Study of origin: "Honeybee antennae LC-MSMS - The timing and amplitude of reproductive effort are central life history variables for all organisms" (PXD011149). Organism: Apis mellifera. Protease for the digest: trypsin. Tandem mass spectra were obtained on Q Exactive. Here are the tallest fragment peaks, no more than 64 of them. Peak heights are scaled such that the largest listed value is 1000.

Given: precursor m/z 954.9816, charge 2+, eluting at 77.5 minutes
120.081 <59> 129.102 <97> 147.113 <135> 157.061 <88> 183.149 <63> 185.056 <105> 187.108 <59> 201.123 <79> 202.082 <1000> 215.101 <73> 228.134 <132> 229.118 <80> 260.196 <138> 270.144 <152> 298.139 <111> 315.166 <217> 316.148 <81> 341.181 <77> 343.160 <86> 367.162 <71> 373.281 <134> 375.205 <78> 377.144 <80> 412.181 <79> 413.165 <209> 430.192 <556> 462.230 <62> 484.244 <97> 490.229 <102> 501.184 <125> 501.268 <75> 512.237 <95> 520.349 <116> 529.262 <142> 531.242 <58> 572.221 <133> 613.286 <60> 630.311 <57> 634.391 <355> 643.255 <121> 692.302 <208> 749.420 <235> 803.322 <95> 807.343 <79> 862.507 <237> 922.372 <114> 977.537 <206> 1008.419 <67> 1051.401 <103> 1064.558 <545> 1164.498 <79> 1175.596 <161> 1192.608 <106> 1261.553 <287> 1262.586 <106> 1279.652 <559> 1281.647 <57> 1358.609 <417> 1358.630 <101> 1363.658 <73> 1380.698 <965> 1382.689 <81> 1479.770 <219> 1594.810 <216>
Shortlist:
1. SNLDVTSQSDIDNFLLK: high, 99%
Calculated monoisotopic mass: 1907.9476 Da
Error: +0.5 ppm
Intensity explained: 73%
Protein: Enolase (LOC552678, A0A7M7SRI2)
Organism: Apis mellifera
Marked peaks: 147.113 y_1 +K | 260.196 y_2 +L | 373.281 y_3 +L | 520.349 y_4 +F | 634.391 y_5 +N | 749.420 y_6 +D | 862.507 y_7 +I | 977.537 y_8 +D | 1064.558 y_9 +S | 1192.608 y_10 +Q | 1279.652 y_11 +S | 1380.698 y_12 +T | 1479.770 y_13 +V | 1594.810 y_14 +D | 202.082 b_2 +SN | 315.166 b_3 +L | 430.192 b_4 +D | 529.262 b_5 +V | 630.311 b_6 +T | 129.102 y_1-H2O | 1175.596 y_10-NH3 | 185.056 b_2-NH3 | 298.139 b_3-NH3 | 412.181 b_4-H2O | 413.165 b_4-NH3 | 512.237 b_5-NH3 | 613.286 b_6-NH3 | 501.268 a_5 | 187.108 DV-CO internal | 201.123 VT internal | 215.101 DV internal | 228.134 NL internal | 229.118 LD internal | 316.148 DVT internal | 343.160 NLD internal | 375.205 NFL internal | 377.144 DNF internal | 490.229 IDNF internal | 120.081 F immonium